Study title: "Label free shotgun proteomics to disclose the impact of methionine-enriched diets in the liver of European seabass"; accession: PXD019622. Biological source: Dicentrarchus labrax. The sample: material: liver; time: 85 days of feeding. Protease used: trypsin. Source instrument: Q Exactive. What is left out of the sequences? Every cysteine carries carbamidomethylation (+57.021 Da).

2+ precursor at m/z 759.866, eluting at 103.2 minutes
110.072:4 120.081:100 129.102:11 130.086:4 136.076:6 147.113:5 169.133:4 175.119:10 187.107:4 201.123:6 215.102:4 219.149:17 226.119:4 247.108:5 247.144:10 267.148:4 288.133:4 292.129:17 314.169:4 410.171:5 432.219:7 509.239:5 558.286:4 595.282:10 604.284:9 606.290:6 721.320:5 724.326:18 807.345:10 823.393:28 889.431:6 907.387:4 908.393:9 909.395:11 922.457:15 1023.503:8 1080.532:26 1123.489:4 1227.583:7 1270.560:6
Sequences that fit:
#1 SGFFGTVVEYGAER: 99%
PTMs: none | Matched intensity: 59% | Bond coverage: 9 of 13 | Measured neutral mass: 1517.717 Da
Fragment assignments:
175.119 y1
432.219 y4
595.282 y5
724.326 y6
823.393 y7
922.457 y8
1023.503 y9
1080.532 y10
292.129 b3
201.123 TV internal
120.081 F immonium
136.076 Y immonium